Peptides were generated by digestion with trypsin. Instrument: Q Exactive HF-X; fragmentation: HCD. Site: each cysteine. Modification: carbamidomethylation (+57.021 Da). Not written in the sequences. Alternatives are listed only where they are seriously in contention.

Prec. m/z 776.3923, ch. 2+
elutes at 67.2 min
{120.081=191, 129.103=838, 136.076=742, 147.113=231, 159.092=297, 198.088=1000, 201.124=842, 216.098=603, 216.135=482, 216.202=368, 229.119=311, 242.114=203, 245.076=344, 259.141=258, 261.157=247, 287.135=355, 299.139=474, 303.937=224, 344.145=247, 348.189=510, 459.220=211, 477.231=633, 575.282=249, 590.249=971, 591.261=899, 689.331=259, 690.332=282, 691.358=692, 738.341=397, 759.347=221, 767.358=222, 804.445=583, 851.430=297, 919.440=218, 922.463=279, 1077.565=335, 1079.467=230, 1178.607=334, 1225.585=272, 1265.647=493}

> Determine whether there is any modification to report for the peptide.
No, there is none to report.

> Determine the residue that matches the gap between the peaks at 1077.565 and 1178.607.
Delta = 101.042; match: threonine (T) (residue mass 101.048).

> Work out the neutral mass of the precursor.
First m/z − 1.00728, then × 2: 1550.770 Da.

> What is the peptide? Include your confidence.
GSAASTCILTIESKN
How sure: confident, 99%
Close rivals: nothing close

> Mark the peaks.
b3-H2O = 198.088; b3 = 216.098; a4 = 259.141; y2 = 261.157; b4 = 287.135; y3 = 348.189; y4-H2O = 459.220; y4 = 477.231; y6 = 691.358; y7 = 804.445; y9 = 1077.565; y10 = 1178.607; y11 = 1265.647
Likely interfering peptide: WAEDQALYAEEAR (2+), giving y5 = 575.282; y6 = 738.341; y7 = 851.430; y8 = 922.463